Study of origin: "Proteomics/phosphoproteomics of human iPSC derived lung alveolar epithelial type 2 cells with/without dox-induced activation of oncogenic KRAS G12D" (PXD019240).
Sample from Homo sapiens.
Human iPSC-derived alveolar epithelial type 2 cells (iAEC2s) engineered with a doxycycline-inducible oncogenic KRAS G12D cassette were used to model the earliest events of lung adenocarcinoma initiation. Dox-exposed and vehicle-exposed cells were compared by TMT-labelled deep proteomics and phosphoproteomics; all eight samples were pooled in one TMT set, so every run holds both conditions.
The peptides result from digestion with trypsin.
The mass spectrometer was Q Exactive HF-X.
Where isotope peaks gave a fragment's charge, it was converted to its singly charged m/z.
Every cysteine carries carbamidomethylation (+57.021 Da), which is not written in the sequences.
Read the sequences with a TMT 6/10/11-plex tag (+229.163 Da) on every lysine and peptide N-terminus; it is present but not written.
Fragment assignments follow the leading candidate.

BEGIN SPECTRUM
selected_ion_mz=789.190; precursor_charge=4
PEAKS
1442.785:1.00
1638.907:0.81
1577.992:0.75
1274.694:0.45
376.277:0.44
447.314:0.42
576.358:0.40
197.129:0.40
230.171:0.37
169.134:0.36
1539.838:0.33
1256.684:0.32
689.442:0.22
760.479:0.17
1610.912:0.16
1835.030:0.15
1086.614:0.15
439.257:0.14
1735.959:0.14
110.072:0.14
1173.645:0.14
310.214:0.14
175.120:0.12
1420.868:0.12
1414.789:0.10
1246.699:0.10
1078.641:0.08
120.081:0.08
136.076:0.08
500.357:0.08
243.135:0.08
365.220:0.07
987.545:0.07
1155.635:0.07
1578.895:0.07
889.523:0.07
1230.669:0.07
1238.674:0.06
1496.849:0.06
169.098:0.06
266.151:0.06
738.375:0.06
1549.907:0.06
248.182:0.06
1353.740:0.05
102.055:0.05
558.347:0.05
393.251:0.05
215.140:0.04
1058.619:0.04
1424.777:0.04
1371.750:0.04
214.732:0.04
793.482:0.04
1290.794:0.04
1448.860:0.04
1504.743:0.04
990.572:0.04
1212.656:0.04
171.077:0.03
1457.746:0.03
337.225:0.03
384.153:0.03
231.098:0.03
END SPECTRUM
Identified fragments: {"y1": 376.277, "y2": 447.314, "y3": 576.358, "y4": 689.442, "y5": 760.479, "y6": 889.523, "y7": 990.572, "b7": 987.545, "b8": 1086.614, "b9": 1173.645, "b10": 1274.694, "b11": 1371.750, "b12": 1442.785, "b13": 1539.838, "b14": 1638.907, "b15": 1735.959, "b16": 1835.030, "y3-H2O": 558.347, "b9-H2O": 1155.635, "b10-H2O": 1256.684, "b11-H2O": 1353.740, "b12-H2O": 1424.777, "a8": 1058.619, "a10": 1246.699, "a12": 1414.789, "a14": 1610.912, "internal PA": 169.098, "internal PV-CO": 169.134, "internal PV": 197.129, "internal IE-CO": 215.140, "internal TE": 231.098, "internal IE": 243.135, "internal PAP": 266.151, "internal PVI": 310.214, "internal PAPV": 365.220, "internal PVPV": 393.251, "internal PVIE": 439.257, "imm. E": 102.055, "intact tag": 230.171}
Best hit: RPSTSQTVSTPAPVPVIESTEAIEAK, 0.99
Modified residues: only the fixed ones
Chemical formula: C132[13C]8H235N33[15N]2O46
Calculated monoisotopic mass: 3152.7335 Da
Matched intensity: 78%
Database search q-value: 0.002
Protein match: Nucleoprotein TPR (TPR, P12270)
Precursor neutral mass: 3152.731 Da
Stretches of unproven order: R1-T7, I17-S19